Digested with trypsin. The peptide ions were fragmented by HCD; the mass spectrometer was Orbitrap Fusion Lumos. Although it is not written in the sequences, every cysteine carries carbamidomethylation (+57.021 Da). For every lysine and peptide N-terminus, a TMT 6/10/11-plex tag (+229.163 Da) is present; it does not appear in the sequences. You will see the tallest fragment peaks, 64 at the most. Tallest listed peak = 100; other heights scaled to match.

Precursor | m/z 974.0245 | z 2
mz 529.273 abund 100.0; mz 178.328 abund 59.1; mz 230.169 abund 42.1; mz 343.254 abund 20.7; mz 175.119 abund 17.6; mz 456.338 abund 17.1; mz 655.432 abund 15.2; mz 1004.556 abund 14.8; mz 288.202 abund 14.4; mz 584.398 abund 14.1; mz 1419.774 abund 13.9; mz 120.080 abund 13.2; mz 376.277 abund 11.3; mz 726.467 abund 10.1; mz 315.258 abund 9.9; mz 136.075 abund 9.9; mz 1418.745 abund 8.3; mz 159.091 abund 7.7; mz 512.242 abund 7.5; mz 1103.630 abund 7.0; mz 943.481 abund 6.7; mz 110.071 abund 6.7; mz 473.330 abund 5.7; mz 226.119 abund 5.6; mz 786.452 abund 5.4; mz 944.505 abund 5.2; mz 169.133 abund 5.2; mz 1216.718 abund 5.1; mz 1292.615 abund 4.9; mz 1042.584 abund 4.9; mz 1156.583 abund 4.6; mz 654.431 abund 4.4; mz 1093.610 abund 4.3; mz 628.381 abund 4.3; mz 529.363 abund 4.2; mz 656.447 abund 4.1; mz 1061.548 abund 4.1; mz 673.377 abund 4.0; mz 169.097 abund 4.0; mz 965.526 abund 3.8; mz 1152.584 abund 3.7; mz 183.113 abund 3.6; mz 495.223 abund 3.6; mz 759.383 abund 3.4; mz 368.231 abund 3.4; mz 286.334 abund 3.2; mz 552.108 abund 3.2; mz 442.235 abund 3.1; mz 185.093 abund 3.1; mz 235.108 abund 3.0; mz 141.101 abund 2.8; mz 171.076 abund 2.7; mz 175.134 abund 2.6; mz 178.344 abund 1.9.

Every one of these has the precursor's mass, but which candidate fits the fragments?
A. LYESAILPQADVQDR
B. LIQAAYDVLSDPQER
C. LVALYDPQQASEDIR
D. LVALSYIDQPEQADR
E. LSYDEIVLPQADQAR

Select B (LIQAAYDVLSDPQER). The matched b and y ions number 2 for A, 12 for B, 3 for C, 2 for D and 3 for E.

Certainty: near certain
Labelled peaks: 136.075 (imm. Y), 175.119 (y1), 226.119 (internal PQ), 230.169 (intact tag), 235.108 (internal AY), 315.258 (a1), 343.254 (b1), 456.338 (b2), 512.242 (y4-NH3), 529.273 (y4), 584.398 (b3), 655.432 (b4), 726.467 (b5), 943.481 (y8), 965.526 (precursor-NH3²⁺), 1004.556 (b7), 1103.630 (b8), 1216.718 (b9), 1292.615 (y11)